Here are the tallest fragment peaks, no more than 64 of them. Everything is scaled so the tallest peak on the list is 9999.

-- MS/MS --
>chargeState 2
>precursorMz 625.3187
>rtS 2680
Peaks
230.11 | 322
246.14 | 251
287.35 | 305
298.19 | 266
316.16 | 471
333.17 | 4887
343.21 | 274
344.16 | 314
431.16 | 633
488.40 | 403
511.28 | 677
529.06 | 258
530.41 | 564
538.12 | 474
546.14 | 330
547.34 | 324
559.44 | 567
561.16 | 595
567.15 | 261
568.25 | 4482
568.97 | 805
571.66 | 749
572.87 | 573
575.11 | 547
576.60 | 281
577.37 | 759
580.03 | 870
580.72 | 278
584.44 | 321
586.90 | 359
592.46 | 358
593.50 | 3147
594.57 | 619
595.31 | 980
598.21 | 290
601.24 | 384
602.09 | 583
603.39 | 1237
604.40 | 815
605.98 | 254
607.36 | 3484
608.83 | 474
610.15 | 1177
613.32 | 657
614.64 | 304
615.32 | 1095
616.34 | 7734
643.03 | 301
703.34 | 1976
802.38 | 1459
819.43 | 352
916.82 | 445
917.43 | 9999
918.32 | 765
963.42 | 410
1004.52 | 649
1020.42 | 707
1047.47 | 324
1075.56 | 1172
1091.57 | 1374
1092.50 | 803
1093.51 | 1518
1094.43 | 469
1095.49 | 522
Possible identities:
1) (tmt)-GGSGSQVDSAR (99%)
Modified residues: a TMT 6/10/11-plex tag on the N-terminus | Formula: C46[13C]4H85N16[15N]O20 | Explained intensity: 44% | Protein: 26S proteasome non-ATPase regulatory subunit 2 (Psmd2, Q4FZT9) | Species: Rattus norvegicus | Peptide ends: one end was not made by the enzyme | Residues the ladder does not order: S5-Q6
Assigned peaks:
y2: 246.14
y3: 333.17
y8: 819.43
y10: 963.42
b2: 344.16
b4: 488.40
b6: 703.34
b7: 802.38
b8: 917.43
b9: 1004.52
b10: 1075.56
a10: 1047.47
precursor-18^2: 616.34
b8 iso1: 918.32

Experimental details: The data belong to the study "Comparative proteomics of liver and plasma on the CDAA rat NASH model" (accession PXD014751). The sample comes from Rattus norvegicus. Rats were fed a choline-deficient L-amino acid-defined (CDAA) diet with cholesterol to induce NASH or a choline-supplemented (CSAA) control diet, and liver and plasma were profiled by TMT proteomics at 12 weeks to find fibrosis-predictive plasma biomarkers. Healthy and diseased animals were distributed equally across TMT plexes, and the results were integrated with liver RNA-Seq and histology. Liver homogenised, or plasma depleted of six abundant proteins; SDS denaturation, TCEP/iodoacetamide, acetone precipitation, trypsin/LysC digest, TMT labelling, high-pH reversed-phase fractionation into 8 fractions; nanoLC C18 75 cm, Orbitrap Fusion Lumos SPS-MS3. Sample conditions: strain: Han Wistar (RjHan:WI); time: 12 weeks on diet; diet: CDAA and CSAA animals mixed in one TMT plex. Proteolysis was carried out with trypsin. Acquired on Orbitrap Fusion Lumos with CID. Fragment masses are of low resolution, good to about 0.5 m/z.